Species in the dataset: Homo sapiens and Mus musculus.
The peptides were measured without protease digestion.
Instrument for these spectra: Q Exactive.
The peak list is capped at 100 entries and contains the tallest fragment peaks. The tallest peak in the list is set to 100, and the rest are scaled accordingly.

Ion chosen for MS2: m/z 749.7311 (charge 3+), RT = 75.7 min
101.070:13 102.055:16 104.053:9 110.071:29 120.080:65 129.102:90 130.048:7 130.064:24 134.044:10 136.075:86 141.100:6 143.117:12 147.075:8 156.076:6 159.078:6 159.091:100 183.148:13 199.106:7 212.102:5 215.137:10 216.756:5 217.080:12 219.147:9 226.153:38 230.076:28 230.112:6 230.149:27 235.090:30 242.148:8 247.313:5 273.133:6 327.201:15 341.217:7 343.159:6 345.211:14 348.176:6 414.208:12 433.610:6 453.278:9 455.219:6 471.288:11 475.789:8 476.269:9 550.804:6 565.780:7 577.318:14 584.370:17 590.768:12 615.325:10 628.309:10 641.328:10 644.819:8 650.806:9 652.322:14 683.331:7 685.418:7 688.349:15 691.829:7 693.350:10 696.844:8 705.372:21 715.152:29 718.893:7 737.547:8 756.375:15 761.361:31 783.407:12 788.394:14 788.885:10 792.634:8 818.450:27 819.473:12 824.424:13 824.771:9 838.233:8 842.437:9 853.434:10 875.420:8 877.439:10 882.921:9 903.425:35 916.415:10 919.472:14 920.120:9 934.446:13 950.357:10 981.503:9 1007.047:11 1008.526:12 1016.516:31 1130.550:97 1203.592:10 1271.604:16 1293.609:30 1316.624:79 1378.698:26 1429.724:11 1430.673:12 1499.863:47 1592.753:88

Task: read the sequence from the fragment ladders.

A neutral mass of 2246.171 Da follows from the precursor at m/z 749.7311 with charge 3+.

y ladder, starting at 19.018 for water plus a proton, read from the C-terminus:
y1 134.044: +115.026 = D
y2 235.090: +101.046 = T
y3 348.176: +113.086 = L/I
y4 476.269: +128.093 = K
y5 577.318: +101.049 = T
y6 705.372: +128.054 = Q
y7 818.450: +113.078 = L/I
Remaining mass between the last y ion and MH+: 1428.73 = a gap of unknown composition

b ions in order from the N-terminus, measured from a proton (1.007):
b2 230.076: +229.069 = tentatively D + N, order unknown
b3 343.159: +113.083 = L/I
b 641.328: +298.169 = a gap of unknown composition
b 903.425: +262.097 = tentatively D + F, or M + M, order unknown
b 1016.516: +113.091 = L/I
b 1130.550: +114.034 = N
b 1316.624: +186.074 = W
b 1429.724: +113.100 = L/I

Combined: [229.069 Da]L[298.169 Da][262.097 Da]LNWLLQTKLTD. These steps give only the mass of each gap. L stands for leucine or isoleucine, which have the same mass.

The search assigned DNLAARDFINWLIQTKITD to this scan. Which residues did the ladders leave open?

Gap 229.069 -> DN (229.070)
Gap 298.169 -> AAR (298.175)
Gap 262.097 -> DF (262.095)
Whole peptide: calculated 2246.170 Da, measured 2246.171.

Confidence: 0.99
What each peak is: 101.07 is imm. Q, 120.08 is imm. F, 134.04 is y1, 159.09 is imm. W, 217.08 is y2-H2O, 230.08 is b2, 235.09 is y2, 343.16 is b3, 348.18 is y3, 414.21 is int(INW), 471.29 is int(IQTK), 476.27 is y4, 550.80 is y9-NH3^2, 565.78 is b10^2, 577.32 is y5, 641.33 is b6, 688.35 is y6-NH3, 705.37 is y6, 818.45 is y7, 877.44 is b15-H2O^2, 903.43 is b8, 1007.05 is b17^2, 1016.52 is b9, 1130.55 is b10, 1316.62 is b11, 1429.72 is b12